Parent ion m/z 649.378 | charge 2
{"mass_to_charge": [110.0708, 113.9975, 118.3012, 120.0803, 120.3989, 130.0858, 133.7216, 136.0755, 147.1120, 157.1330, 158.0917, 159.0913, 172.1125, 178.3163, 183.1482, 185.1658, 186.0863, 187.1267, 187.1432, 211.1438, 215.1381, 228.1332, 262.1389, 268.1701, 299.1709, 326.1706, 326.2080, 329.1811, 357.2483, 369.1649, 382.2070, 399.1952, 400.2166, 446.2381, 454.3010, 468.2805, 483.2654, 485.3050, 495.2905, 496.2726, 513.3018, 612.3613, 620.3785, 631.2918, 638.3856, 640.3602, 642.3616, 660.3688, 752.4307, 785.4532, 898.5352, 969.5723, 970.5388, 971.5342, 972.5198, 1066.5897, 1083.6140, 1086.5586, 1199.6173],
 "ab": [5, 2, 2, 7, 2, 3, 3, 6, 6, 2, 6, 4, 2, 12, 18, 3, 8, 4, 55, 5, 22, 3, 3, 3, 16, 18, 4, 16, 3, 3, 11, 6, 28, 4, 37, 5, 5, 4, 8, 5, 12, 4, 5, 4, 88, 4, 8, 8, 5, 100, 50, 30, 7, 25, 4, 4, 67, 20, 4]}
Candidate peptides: {"TLNALFPSPPIK": "99%"}
PTMs: none
Molecular formula: C62H100N14O16
Calculated monoisotopic mass: 1296.7442 Da
Backbone bonds with an ion: 8 of 11
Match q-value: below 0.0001
Cleavage: one end was not made by the enzyme
Ion assignments:
immonium F	120.0803
y1-NH3	130.0858
y1	147.1120
int(NA-CO)	158.0917
int(PI-CO)	183.1482
int(NA)	186.0863
a2	187.1432
int(PI)	211.1438
b2	215.1381
int(LN)	228.1332
int(LNA)	299.1709
b3	329.1811
y3	357.2483
b4-H2O	382.2070
b4	400.2166
int(NALF)	446.2381
y4	454.3010
a5	485.3050
b5-H2O	495.2905
b5-NH3	496.2726
b5	513.3018
y6-H2O	620.3785
y6	638.3856
b6-H2O	642.3616
b6	660.3688
y7	785.4532
y8	898.5352
y9	969.5723
y10-NH3	1066.5897
y10	1083.6140

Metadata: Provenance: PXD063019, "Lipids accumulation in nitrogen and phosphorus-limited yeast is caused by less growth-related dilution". Species listed for the study: Yarrowia lipolytica and Rhodotorula toruloides. The sample: strain: IFO0880; material: cells; method: label-free data-dependent acquisition, Orbitrap Fusion Lumos. Cleaved with trypsin. Precursor fragmentation: HCD.